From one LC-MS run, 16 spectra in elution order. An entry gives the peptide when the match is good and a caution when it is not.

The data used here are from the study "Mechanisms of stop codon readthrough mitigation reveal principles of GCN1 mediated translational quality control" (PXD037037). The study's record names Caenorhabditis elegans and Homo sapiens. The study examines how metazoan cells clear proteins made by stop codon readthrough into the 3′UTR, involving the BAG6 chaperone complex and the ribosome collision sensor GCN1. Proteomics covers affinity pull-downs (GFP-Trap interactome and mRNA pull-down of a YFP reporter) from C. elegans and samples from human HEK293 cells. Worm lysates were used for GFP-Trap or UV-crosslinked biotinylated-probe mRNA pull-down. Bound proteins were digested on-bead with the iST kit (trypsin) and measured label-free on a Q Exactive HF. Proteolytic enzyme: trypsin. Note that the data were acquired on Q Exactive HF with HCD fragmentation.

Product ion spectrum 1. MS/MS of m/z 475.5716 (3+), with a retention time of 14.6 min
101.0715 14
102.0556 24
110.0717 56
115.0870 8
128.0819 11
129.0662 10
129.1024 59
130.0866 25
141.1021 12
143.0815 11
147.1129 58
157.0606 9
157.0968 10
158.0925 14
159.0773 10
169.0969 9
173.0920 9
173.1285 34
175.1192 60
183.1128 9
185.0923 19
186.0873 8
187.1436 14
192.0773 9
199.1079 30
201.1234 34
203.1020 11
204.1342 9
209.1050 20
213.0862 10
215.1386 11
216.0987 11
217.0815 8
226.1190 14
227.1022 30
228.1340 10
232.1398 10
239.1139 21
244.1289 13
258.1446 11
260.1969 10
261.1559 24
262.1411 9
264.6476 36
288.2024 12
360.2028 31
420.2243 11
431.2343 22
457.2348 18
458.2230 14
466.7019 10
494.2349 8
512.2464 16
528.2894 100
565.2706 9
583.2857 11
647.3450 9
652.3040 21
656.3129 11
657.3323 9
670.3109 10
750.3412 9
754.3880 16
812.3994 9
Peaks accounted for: Q immonium = 101.0715 | E immonium = 102.0556 | H immonium = 110.0717 | y1-NH3 = 158.0925 | y1 = 175.1192 | int(PAG) = 226.1190 | b2 = 239.1139 | int(TAA) = 244.1289 | y5^2+ = 264.6476 | y3 = 360.2028 | y4 = 431.2343 | b5-H2O = 494.2349 | b5 = 512.2464 | y5 = 528.2894 | b6-H2O = 565.2706 | b6 = 583.2857 | b7-H2O = 652.3040 | y6 = 657.3323 | b7 = 670.3109 | y7 = 754.3880
Ranked matches:
* HTTTAASPEPAGQR via the M+1 peak - 99%
Formula: C58H94N20O22 | Precursor neutral mass: 1423.693 Da (M+1 peak)

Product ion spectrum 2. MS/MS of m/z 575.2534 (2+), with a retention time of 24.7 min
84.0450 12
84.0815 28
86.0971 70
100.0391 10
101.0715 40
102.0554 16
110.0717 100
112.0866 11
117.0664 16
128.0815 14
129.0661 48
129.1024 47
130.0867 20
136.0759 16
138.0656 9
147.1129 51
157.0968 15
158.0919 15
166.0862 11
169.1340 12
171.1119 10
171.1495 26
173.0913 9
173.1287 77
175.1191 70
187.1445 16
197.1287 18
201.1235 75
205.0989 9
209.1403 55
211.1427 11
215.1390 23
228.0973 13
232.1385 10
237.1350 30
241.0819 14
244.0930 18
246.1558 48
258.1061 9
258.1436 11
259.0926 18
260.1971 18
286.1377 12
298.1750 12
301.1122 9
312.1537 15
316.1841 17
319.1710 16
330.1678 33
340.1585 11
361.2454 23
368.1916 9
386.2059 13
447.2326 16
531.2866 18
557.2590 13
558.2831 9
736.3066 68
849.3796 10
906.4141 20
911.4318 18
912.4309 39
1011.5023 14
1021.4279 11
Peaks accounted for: Q-NH3 immonium = 84.0450 | L/I immonium = 86.0971 | a2 = 101.0715 | R-NH3 immonium = 112.0866 | b2 = 129.0661 | y1-NH3 = 158.0919 | y1 = 175.1191 | y2 = 232.1385 | b3 = 244.0930 | int(DGL) = 286.1377 | b4 = 301.1122 | y3 = 319.1710 | y4 = 447.2326 | y6 = 736.3066 | y7 = 849.3796 | y8 = 906.4141 | y9 = 1021.4279
Ranked matches:
* GADGLC(+57.02)Q(+0.98)QSGR - 95%
Formula: C43H72N16O19S | Precursor neutral mass: 1148.492 Da

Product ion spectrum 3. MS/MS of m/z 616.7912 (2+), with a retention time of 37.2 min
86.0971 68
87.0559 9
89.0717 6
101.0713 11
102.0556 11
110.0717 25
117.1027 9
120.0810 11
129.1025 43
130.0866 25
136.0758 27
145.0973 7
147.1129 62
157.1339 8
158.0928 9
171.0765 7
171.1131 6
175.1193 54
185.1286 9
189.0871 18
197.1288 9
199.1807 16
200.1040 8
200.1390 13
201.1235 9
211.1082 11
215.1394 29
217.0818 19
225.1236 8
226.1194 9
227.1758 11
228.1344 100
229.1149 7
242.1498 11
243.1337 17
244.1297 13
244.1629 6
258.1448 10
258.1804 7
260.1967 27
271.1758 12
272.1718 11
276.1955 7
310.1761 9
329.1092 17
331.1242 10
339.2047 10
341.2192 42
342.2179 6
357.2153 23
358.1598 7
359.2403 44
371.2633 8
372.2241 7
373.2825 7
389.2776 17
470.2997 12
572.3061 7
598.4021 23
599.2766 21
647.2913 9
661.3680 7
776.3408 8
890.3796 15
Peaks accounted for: L/I immonium = 86.0971 | N immonium = 87.0559 | a1 = 102.0556 | y1-NH3 = 158.0928 | y1 = 175.1193 | a2 = 215.1394 | b2-H2O = 225.1236 | b2 = 243.1337 | y2 = 272.1718 | y5 = 647.2913 | y6 = 776.3408 | y7 = 890.3796
Ranked matches:
* ELVNEC(+57.02)TNPR via the M+1 peak - 80%
Precursor neutral mass: 1231.568 Da (M+1 peak)

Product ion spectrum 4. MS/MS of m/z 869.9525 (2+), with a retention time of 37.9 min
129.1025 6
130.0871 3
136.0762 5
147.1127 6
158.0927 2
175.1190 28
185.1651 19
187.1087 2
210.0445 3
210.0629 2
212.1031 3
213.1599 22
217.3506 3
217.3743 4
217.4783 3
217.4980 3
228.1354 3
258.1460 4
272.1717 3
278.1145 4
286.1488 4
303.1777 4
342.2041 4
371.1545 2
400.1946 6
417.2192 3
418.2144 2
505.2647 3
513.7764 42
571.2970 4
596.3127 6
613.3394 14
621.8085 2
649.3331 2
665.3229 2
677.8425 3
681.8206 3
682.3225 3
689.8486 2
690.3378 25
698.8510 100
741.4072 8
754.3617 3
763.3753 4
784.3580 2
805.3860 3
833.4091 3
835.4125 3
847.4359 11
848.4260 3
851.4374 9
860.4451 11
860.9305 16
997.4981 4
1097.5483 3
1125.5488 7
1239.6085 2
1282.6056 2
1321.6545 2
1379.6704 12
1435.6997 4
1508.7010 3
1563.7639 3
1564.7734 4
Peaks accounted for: y1-NH3 = 158.0927 | y1 = 175.1190 | a2 = 185.1651 | b2 = 213.1599 | y2-NH3 = 286.1488 | y2 = 303.1777 | b3 = 342.2041 | int(PGTD) = 371.1545 | y3-NH3 = 400.1946 | y3 = 417.2192 | y8-NH3^2+ = 505.2647 | y8^2+ = 513.7764 | y9^2+ = 571.2970 | y5-NH3 = 596.3127 | y5 = 613.3394 | y10^2+ = 621.8085 | y12-H2O^2+ = 689.8486 | y12-NH3^2+ = 690.3378 | y12^2+ = 698.8510 | y6 = 741.4072 | y13-H2O^2+ = 754.3617 | y13^2+ = 763.3753 | b8-NH3 = 851.4374 | precursor-H2O^2+ = 860.4451 | precursor-NH3^2+ = 860.9305 | b9 = 997.4981 | b10 = 1125.5488 | y11-NH3 = 1282.6056 | b12 = 1321.6545 | y12-NH3 = 1379.6704 | b13 = 1435.6997 | y13-NH3 = 1508.7010 | b14 = 1563.7639 | b14 M+1 = 1564.7734
Ranked matches:
* IVEPGTDREQPVNQR via the M+1 peak - 99%
Formula: C72H120N24O26 | Precursor neutral mass: 1737.890 Da (M+1 peak)

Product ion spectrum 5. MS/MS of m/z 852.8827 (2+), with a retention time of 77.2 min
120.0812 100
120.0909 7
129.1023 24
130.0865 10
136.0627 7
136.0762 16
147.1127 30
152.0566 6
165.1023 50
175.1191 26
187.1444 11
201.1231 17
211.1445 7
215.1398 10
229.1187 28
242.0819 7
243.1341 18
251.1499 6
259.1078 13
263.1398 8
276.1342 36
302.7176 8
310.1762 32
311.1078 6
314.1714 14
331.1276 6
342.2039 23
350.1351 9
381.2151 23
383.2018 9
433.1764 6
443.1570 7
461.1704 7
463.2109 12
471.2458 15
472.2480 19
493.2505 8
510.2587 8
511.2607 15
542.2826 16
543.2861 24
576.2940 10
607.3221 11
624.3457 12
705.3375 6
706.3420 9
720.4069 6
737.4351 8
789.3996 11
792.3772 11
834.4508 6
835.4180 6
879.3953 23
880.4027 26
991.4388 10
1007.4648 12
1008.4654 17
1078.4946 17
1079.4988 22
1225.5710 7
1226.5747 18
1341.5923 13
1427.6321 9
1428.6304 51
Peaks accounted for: F immonium = 120.0812 | y1 = 175.1191 | b2-NH3 = 259.1078 | b2 = 276.1342 | int(QSD) = 331.1276 | int(SDF) = 350.1351 | b4-NH3 = 461.1704 | y3 = 463.2109 | y4 = 576.2940 | y5 = 705.3375 | y5 M+1 = 706.3420 | y6 = 792.3772 | y7 = 879.3953 | y7 M+1 = 880.4027 | y8 = 1007.4648 | y8 M+1 = 1008.4654 | y9 = 1078.4946 | y9 M+1 = 1079.4988 | y10 = 1225.5710 | y10 M+1 = 1226.5747 | y12 = 1427.6321 | y12 M+1 = 1428.6304
Ranked matches:
* FQSDFAQSSEIC(+57.02)QR via the M+2 peak - 99%
Formula: C71H107N21O26S | Precursor neutral mass: 1703.751 Da (M+2 peak)

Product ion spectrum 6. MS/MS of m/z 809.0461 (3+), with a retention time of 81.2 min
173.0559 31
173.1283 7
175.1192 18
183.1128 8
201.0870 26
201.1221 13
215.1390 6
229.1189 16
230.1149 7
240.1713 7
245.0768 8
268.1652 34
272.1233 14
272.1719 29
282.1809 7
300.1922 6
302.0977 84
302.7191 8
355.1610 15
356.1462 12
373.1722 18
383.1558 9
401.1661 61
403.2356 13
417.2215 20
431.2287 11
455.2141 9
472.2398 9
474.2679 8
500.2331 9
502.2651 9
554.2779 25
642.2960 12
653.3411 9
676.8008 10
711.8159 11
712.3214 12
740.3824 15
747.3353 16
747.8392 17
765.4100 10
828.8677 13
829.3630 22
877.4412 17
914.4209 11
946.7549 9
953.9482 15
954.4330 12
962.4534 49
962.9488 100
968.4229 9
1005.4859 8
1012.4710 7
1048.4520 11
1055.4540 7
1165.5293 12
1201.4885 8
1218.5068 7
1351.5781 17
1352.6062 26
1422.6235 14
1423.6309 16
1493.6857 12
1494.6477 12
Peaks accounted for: b2 = 173.0559 | y1 = 175.1192 | int(EV-CO) = 201.1221 | int(EV) = 229.1189 | int(DE) = 245.0768 | int(PGL) = 268.1652 | b3 = 302.0977 | a4 = 373.1722 | b4-H2O = 383.1558 | b4 = 401.1661 | y4 = 417.2215 | int(PGLY) = 431.2287 | a5 = 472.2398 | b5 = 500.2331 | int(PGLYA) = 502.2651 | y5 = 554.2779 | y6 = 653.3411 | y14^2+ = 711.8159 | y14^2+ M+1 = 712.3214 | y7 = 740.3824 | y15^2+ = 747.3353 | y15^2+ M+1 = 747.8392 | y16^2+ = 828.8677 | y16^2+ M+1 = 829.3630 | y8 = 877.4412 | y19-NH3^2+ = 953.9482 | y19^2+ = 962.4534 | y19^2+ M+1 = 962.9488 | y10 = 1005.4859 | y11 = 1165.5293 | y13 = 1351.5781 | y14 = 1422.6235 | y14 M+1 = 1423.6309 | y15 = 1493.6857
Ranked matches:
* GDEVVPGLYAAGEC(+57.02)GAHSVHGANR via the M+2 peak - 99%
Formula: C101H155N33O35S | Precursor neutral mass: 2424.116 Da (M+2 peak)

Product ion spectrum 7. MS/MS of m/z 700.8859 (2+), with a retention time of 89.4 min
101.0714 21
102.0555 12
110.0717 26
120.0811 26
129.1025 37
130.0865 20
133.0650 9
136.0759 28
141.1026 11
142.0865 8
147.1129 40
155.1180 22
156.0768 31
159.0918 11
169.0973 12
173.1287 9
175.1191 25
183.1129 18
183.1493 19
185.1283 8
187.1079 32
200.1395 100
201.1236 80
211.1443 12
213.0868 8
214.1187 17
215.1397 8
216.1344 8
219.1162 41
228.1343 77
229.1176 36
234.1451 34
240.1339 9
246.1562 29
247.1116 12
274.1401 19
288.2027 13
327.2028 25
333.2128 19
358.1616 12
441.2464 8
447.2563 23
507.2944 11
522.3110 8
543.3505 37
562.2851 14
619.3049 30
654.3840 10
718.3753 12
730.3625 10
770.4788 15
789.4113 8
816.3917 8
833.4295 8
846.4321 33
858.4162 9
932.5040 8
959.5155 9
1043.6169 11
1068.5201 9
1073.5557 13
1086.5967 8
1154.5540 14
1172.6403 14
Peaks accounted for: Q immonium = 101.0714 | E immonium = 102.0555 | y1-H2O = 129.1025 | y1-NH3 = 130.0865 | y1 = 147.1129 | a2 = 201.1236 | y2-H2O = 216.1344 | b2 = 229.1176 | y2 = 234.1451 | y6-H2O^2+ = 327.2028 | y3 = 333.2128 | b3 = 358.1616 | y9^2+ = 522.3110 | y5 = 543.3505 | y6-NH3 = 654.3840 | b6 = 730.3625 | y7 = 770.4788 | b7 = 858.4162 | y9 = 1043.6169 | y10 = 1172.6403
Ranked matches:
* DLESK(+58.01)VQPIVSK - 70%
Precursor neutral mass: 1399.757 Da

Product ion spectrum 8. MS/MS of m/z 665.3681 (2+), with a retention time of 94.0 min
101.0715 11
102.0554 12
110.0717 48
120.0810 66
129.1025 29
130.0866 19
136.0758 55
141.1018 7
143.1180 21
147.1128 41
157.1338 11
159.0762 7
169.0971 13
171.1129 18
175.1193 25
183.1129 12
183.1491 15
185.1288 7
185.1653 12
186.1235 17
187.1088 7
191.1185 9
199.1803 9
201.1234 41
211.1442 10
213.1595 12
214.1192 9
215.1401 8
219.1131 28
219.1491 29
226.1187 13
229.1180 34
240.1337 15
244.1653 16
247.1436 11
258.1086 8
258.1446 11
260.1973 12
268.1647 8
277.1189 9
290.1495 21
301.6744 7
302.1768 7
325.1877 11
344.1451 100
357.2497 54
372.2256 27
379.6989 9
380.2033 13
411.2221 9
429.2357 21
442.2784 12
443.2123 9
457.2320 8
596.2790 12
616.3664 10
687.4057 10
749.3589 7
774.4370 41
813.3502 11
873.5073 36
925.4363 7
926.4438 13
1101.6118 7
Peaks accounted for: y1-H2O = 129.1025 | y1-NH3 = 130.0866 | y1 = 147.1128 | a2 = 201.1234 | b2 = 229.1180 | int(VSA-H2O) = 240.1337 | int(VSA) = 258.1446 | y2 = 260.1973 | b3 = 344.1451 | y3 = 357.2497 | a4 = 429.2357 | int(N(+0.98)DIV) = 443.2123 | b4 = 457.2320 | y6 = 616.3664 | y7 = 687.4057 | y8 = 774.4370 | y9 = 873.5073 | y11 = 1101.6118
Ranked matches:
* LN(+0.98)DIVSATGTPIK - 98%
Formula: C58H100N14O21 | Precursor neutral mass: 1328.722 Da

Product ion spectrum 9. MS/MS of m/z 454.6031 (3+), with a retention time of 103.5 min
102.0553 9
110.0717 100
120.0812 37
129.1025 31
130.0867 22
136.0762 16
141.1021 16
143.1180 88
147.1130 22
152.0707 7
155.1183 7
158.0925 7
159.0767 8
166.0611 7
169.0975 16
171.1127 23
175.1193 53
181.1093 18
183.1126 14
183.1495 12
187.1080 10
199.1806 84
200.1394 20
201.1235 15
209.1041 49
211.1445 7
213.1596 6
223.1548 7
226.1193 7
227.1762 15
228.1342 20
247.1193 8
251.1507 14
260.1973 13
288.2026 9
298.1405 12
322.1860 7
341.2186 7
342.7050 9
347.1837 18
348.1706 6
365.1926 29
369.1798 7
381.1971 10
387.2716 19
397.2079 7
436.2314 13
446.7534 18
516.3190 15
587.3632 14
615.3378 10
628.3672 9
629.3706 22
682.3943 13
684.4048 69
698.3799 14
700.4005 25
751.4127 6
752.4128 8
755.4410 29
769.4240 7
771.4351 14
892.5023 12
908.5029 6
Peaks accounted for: E immonium = 102.0553 | H immonium = 110.0717 | y1-NH3 = 158.0925 | y1 = 175.1193 | a2 = 199.1806 | b2 = 227.1762 | y2 = 288.2026 | int(PAE) = 298.1405 | b3 = 341.2186 | y6^2+ = 342.7050 | int(APAE) = 369.1798 | y3 = 387.2716 | int(PAEV) = 397.2079 | y4 = 516.3190 | y6 = 684.4048 | y7 = 755.4410 | y8 = 908.5029
Ranked matches:
* LINLH(+15.99)APAEVLR - 35%
Precursor neutral mass: 1360.787 Da

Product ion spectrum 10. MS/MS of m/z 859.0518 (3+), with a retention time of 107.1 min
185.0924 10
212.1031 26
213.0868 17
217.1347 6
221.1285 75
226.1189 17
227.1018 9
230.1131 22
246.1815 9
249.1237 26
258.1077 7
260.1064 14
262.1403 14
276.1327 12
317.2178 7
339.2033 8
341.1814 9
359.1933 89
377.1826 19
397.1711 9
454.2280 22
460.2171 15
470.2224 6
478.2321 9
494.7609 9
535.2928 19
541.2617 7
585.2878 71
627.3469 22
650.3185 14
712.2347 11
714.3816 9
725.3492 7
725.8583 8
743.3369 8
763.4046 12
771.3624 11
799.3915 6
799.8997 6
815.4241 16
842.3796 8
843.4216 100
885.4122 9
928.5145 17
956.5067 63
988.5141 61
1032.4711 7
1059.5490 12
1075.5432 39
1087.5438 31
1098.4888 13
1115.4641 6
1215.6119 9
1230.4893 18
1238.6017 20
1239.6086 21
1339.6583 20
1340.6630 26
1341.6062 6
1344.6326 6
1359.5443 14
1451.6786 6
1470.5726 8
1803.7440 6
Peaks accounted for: int(PD-CO) = 185.0924 | int(PD) = 213.0868 | int(PE) = 227.1018 | int(QE-CO) = 230.1131 | int(QE) = 258.1077 | int(MQ) = 260.1064 | y2 = 262.1403 | y3-H2O = 341.1814 | y3 = 359.1933 | y6-H2O^2+ = 377.1826 | y4-H2O = 470.2224 | y5 = 585.2878 | b5 = 627.3469 | b6 = 714.3816 | y6 = 771.3624 | a7 = 815.4241 | b7 = 843.4216 | y7 = 885.4122 | a8 = 928.5145 | b8 = 956.5067 | a9 = 1059.5490 | b9 = 1087.5438 | y9 = 1115.4641 | b10 = 1215.6119 | y10 = 1230.4893 | b11 = 1344.6326 | y11 = 1359.5443 | y12-NH3 = 1470.5726
Ranked matches:
* RIIEDSEIMQEDDDNWPEPDK via the M+1 peak - 99%
Formula: C108H164N28O43S | Precursor neutral mass: 2574.134 Da (M+1 peak)

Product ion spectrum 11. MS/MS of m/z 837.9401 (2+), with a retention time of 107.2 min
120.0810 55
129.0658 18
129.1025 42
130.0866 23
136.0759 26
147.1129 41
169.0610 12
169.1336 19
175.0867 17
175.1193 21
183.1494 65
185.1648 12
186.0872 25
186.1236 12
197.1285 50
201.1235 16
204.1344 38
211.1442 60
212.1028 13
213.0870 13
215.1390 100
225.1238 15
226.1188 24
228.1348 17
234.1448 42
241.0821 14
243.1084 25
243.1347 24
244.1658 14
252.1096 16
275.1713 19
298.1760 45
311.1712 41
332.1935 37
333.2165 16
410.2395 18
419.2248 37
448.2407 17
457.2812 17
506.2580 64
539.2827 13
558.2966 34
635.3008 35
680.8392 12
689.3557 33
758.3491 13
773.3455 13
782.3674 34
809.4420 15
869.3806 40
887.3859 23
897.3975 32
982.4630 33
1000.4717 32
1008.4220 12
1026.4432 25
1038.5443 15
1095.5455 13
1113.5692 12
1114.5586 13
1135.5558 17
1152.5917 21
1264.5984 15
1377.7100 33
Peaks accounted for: F immonium = 120.0810 | y1-H2O = 129.1025 | y1-NH3 = 130.0866 | y1 = 147.1129 | a2 = 183.1494 | b2 = 211.1442 | y2 = 234.1448 | b3 = 298.1760 | y3 = 333.2165 | y4 = 448.2407 | b5-NH3 = 506.2580 | y12-NH3^2+ = 680.8392 | y12^2+ = 689.3557 | y7 = 809.4420 | y9 = 1038.5443 | b10 = 1114.5586 | y10-NH3 = 1135.5558 | y10 = 1152.5917 | y12 = 1377.7100
Ranked matches:
* PLSPQNTQTFLDVSK - 99%
Formula: C74H119N19O25 | Precursor neutral mass: 1673.866 Da

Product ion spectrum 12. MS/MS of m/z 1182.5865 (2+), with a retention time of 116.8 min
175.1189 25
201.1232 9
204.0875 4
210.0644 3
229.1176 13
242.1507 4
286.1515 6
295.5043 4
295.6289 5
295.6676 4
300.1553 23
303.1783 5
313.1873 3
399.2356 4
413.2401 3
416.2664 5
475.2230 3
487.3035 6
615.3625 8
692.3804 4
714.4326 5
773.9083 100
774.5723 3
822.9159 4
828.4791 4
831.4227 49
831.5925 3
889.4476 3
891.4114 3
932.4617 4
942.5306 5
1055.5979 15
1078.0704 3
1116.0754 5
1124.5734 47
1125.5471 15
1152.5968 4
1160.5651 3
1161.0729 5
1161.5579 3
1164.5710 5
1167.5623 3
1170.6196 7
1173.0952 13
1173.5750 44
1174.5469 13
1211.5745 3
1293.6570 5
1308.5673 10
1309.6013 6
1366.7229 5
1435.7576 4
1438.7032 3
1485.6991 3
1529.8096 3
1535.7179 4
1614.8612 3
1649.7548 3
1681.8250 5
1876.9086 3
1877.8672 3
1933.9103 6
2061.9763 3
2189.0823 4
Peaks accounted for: y1 = 175.1189 | a2 = 201.1232 | b2 = 229.1176 | int(LQ) = 242.1507 | y2-NH3 = 286.1515 | b3 = 300.1553 | y2 = 303.1783 | int(QAL) = 313.1873 | y3-NH3 = 399.2356 | b4 = 413.2401 | y3 = 416.2664 | y4 = 487.3035 | y5 = 615.3625 | y12^2+ = 692.3804 | y6 = 714.4326 | y13^2+ = 773.9083 | y14-NH3^2+ = 822.9159 | y7 = 828.4791 | y14^2+ = 831.4227 | y16^2+ = 932.4617 | y9 = 1055.5979 | y20-NH3^2+ = 1116.0754 | y20^2+ = 1124.5734 | y10-H2O = 1152.5968 | y10 = 1170.6196 | precursor-H2O^2+ = 1173.0952 | precursor-NH3^2+ = 1173.5750 | b12 = 1308.5673 | y12-NH3 = 1366.7229 | y13-NH3 = 1529.8096 | b14 = 1535.7179 | b15 = 1649.7548 | y17-NH3 = 1933.9103 | b20 = 2189.0823
Ranked matches:
* DLALSSDDYGRDLNNVQALQR via the M+1 peak - 99%
Formula: C98H159N31O37 | Precursor neutral mass: 2363.158 Da (M+1 peak)

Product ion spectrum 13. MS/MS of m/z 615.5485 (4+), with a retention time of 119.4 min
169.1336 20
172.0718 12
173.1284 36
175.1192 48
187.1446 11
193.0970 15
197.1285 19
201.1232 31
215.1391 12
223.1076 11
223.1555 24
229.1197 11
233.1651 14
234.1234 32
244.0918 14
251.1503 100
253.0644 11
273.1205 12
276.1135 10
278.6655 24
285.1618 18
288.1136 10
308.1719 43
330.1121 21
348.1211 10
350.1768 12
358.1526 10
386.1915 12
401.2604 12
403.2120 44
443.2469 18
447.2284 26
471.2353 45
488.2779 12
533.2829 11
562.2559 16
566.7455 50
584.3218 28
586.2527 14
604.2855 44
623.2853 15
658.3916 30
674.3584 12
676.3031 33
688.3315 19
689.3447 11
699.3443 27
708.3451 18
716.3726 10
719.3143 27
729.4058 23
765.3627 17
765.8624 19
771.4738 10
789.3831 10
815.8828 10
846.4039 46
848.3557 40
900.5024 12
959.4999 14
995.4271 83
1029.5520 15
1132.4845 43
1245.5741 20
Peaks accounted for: int(NG) = 172.0718 | y1 = 175.1192 | int(ID-CO) = 201.1232 | a2 = 223.1555 | int(ID) = 229.1197 | int(DQ) = 244.0918 | b2 = 251.1503 | int(TNG) = 273.1205 | b3 = 308.1719 | b6^2+ = 350.1768 | int(HGY) = 358.1526 | y3 = 403.2120 | b4 = 471.2353 | y9^2+ = 566.7455 | b5 = 584.3218 | y5 = 604.2855 | y10^2+ = 623.2853 | b6 = 699.3443 | y12^2+ = 708.3451 | y6 = 719.3143 | y13^2+ = 765.3627 | y13^2+ M+1 = 765.8624 | y14^2+ = 815.8828 | y7 = 848.3557 | y8 = 995.4271 | y9 = 1132.4845 | y10 = 1245.5741
Ranked matches:
* LHGYIDQTNGILHFEDSNPMR via the M+2 peak - 99%
Formula: C107H161N31O34S | Precursor neutral mass: 2458.165 Da (M+2 peak)

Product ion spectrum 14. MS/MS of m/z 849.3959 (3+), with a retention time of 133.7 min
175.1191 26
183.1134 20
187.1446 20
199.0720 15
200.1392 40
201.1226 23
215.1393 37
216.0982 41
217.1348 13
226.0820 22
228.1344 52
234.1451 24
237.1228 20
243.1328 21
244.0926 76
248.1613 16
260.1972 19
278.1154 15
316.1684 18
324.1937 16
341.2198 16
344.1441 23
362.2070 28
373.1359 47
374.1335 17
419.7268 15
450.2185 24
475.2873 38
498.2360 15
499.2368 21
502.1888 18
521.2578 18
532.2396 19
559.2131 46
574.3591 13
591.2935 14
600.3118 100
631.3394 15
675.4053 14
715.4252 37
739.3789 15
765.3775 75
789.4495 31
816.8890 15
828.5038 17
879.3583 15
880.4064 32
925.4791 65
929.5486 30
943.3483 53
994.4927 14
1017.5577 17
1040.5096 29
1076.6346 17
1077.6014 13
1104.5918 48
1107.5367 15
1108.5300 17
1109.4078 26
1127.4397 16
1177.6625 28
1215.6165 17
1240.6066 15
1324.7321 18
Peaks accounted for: a2 = 215.1393 | b2 = 243.1328 | y2 = 248.1613 | y3 = 362.2070 | y4 = 475.2873 | y5 = 574.3591 | y6 = 675.4053 | y7 = 789.4495 | b8 = 943.3483 | y9 = 1017.5577 | y10 = 1104.5918 | b10-H2O = 1109.4078 | b10 = 1127.4397 | y11-NH3 = 1215.6165
Ranked matches:
* IEM(+15.99)DDHGEPSWQSDLNTVLNTK via the M+1 peak - 95%
Formula: C107H165N29O41S | Precursor neutral mass: 2545.166 Da (M+1 peak)

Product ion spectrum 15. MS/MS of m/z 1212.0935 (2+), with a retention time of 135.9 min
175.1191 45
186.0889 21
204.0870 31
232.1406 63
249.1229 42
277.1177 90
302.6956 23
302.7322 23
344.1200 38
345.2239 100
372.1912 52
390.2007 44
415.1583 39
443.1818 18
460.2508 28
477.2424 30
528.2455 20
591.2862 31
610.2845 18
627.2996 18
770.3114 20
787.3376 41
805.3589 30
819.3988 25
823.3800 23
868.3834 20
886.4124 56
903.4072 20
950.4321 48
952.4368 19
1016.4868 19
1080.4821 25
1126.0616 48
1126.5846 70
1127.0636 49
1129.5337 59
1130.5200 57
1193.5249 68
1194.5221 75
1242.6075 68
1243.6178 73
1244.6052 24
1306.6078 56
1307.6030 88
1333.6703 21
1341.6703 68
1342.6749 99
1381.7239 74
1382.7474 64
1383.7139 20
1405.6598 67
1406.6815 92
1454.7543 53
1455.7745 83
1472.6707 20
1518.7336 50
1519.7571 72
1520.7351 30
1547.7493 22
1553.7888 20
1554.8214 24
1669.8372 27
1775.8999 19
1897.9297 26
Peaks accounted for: y1 = 175.1191 | y2 = 232.1406 | a2 = 249.1229 | b2 = 277.1177 | int(NND) = 344.1200 | y3 = 345.2239 | b3-H2O = 372.1912 | b3 = 390.2007 | int(ANND) = 415.1583 | y4 = 460.2508 | b7-NH3 = 787.3376 | y7-NH3 = 805.3589 | b8 = 903.4072 | y9 = 950.4321 | b9 = 1016.4868 | y11 = 1193.5249 | y11 M+1 = 1194.5221 | y12-CH4SO = 1242.6075 | y12-CH4SO M+1 = 1243.6178 | y12 = 1306.6078 | y12 M+1 = 1307.6030 | y13-CH4SO = 1341.6703 | b12 = 1342.6749 | y13 = 1405.6598 | y14-CH4SO = 1454.7543 | y14 = 1518.7336 | b18-CH4SO = 1897.9297
Ranked matches:
* EFLANNDVIVINEGANTM(+15.99)DIGR via the M+2 peak - 99%
Formula: C102H165N29O37S | Precursor neutral mass: 2422.172 Da (M+2 peak)

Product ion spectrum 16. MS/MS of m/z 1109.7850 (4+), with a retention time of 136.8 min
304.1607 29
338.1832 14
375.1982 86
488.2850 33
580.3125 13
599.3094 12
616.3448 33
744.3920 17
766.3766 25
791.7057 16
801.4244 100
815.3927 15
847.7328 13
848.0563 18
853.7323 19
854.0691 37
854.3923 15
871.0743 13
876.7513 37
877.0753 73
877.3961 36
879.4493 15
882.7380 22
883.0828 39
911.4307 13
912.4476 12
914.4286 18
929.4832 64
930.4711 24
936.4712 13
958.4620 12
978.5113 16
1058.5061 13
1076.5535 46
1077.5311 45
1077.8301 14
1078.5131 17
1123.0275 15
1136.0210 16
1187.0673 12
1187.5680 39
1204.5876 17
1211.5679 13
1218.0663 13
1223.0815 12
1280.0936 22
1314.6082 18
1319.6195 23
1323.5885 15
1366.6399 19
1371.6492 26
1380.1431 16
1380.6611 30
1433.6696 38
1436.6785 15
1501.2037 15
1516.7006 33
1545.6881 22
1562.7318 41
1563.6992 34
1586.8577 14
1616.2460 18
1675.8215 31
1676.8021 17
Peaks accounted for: y2 = 304.1607 | b3 = 338.1832 | y3 = 375.1982 | y4 = 488.2850 | b5 = 580.3125 | y5-NH3 = 599.3094 | y5 = 616.3448 | y6 = 744.3920 | b7 = 766.3766 | b21^3+ = 791.7057 | y7 = 801.4244 | b22^3+ = 815.3927 | b23^3+ = 853.7323 | b23^3+ M+1 = 854.0691 | b8 = 879.4493 | b24^3+ = 882.7380 | y8-NH3 = 912.4476 | y8 = 929.4832 | b9 = 978.5113 | b19^2+ = 1058.5061 | y9 = 1076.5535 | b20^2+ = 1123.0275 | b21^2+ = 1187.0673 | y10-NH3 = 1187.5680 | y10 = 1204.5876 | b23^2+ = 1280.0936 | b24-H2O^2+ = 1314.6082 | y11 = 1319.6195 | b24^2+ = 1323.5885 | y24-H2O^2+ = 1366.6399 | b25-NH3^2+ = 1371.6492 | b25^2+ = 1380.1431 | y12 = 1433.6696 | b26^2+ = 1436.6785 | b27^2+ = 1501.2037 | y13-NH3 = 1545.6881 | y13 = 1562.7318 | y28-NH3^2+ = 1616.2460 | y14 = 1675.8215
Ranked matches:
* HSLLEADIVAHQDRVGEMNEQADSLLENDQFQGQQIAER via the M+2 peak - 98%
Formula: C185H293N57O68S | Precursor neutral mass: 4435.111 Da (M+2 peak)